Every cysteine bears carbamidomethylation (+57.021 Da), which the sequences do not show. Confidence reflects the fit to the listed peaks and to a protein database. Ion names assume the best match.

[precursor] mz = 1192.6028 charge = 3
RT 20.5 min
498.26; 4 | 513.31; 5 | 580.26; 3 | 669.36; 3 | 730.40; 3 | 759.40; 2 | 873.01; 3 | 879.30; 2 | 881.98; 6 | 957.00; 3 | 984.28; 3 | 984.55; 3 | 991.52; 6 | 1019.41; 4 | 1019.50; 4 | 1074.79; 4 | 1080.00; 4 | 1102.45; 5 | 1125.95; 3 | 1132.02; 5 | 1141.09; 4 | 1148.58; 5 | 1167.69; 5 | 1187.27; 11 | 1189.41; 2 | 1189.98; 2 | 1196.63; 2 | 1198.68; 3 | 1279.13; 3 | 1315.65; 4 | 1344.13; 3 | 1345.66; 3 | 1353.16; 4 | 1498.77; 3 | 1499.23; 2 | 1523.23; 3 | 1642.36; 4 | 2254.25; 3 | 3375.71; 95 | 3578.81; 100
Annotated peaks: y5 at 513.31 | y10 at 984.55 | y20++ at 1019.50 | y25++ at 1315.65 | y26++ +G at 1344.13 | y29++ +PVI at 1498.77 | y33 at 3375.71 | b6 at 580.26 | b26++ at 1353.16 | b30-H2O++ at 1523.23
Interpretation: EAPPNAPVIGGFFQLTNHGDTEDALIAAESPIAGR (speculative, 30%) or EAPPNAPVIGGFFQLTNHGDTEDALLAAESPIAGR (speculative, 30%)
The I/L forms fit the peaks equally well.
Neutral mass: 3574.787 Da

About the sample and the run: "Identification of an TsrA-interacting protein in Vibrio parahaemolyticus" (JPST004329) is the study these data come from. TsrA-His6 immobilised on Ni-NTA beads and incubated with V. parahaemolyticus lysate; bound proteins separated by SDS-PAGE, Coomassie stained, ~17 kDa band excised for LC-MS/MS protein identification. Recorded for this sample: organism: Vibrio parahaemolyticus; strain: RIMD2210633. Protease: trypsin.